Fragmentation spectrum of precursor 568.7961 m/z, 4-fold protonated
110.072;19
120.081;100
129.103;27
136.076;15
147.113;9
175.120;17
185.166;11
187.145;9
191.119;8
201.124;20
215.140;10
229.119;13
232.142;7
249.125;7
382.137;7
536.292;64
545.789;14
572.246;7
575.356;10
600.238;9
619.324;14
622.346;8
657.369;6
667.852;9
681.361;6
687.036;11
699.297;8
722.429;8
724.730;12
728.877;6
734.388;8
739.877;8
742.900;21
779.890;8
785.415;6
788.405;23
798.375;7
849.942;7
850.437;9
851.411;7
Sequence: VEMTLEILNEKEADERPAGK
Chance of being right: 90%
Modified residues: none
Elemental formula: C96H162N26O35S
Theoretical neutral mass: 2271.1417 Da
Precursor mass error: +6.0 ppm
Bonds covered: 6 of 19
From protein: Myoferlin (MYOF, Q9NZM1)
Measured neutral mass: 2271.155 Da
Fragment assignments: 129.103 y1-H2O | 201.124 a2 | 229.119 b2 | 147.113 y1 | 850.437 y15 2+ isotope | 849.942 y15 2+ | 728.877 y13 2+ | 657.369 y6 | 785.415 y14 2+

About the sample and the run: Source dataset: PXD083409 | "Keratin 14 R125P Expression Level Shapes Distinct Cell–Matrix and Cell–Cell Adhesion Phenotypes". The sample was obtained from Homo sapiens. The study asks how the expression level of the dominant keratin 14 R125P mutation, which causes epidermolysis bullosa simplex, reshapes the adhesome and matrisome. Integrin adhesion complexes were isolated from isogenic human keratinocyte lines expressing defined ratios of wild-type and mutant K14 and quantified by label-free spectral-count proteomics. Conditions of this sample: material: integrin adhesion complexes from keratinocytes; time: 72 h culture; extract: DTBP-crosslinked integrin adhesion complex isolation, in-gel trypsin digestion. Digestion: trypsin. The spectra were recorded on Q Exactive HF.